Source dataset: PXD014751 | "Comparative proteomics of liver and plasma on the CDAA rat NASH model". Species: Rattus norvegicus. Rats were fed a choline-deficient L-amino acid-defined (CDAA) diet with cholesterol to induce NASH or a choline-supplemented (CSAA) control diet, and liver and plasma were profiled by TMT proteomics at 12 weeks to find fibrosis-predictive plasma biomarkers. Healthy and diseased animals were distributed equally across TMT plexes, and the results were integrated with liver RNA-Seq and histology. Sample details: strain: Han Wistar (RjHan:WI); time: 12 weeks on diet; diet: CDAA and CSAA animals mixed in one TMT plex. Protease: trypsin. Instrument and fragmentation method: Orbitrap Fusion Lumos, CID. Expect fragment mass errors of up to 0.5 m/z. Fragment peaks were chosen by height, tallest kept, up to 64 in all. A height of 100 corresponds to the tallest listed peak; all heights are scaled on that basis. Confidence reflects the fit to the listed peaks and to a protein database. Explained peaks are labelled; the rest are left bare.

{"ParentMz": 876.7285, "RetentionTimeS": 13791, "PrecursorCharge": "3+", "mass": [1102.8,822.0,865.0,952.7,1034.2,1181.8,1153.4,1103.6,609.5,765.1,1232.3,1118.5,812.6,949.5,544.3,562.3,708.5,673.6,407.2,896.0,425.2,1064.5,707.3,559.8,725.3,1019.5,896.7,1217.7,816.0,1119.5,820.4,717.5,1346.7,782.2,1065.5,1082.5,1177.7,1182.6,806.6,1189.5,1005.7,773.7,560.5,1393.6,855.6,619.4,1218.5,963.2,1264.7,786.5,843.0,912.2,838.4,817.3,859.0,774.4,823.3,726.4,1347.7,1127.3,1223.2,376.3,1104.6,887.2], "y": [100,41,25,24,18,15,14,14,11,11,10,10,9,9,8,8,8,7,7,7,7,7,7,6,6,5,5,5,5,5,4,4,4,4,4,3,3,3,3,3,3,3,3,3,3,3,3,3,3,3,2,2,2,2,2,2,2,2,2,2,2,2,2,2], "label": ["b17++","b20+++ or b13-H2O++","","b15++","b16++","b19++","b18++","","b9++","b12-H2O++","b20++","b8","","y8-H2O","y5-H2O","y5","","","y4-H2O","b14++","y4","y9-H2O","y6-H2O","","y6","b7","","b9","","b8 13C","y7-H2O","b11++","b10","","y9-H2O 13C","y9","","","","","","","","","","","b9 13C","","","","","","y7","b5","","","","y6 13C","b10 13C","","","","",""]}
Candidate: [TMT6plex]-DDNNESDVVESLDEIYHTGTF
Estimated probability: 99%
Chemical formula: C109[13C]4H167N26[15N]O45; Monoisotopic mass: 2627.1714 Da; Cleavages seen: 14 of 20; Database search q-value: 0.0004; Protein match: Lon protease homolog, mitochondrial (Lonp1, Q924S5); Position in protein: 159-179; Neutral mass: 2627.164 Da; Termini: one end was not made by the enzyme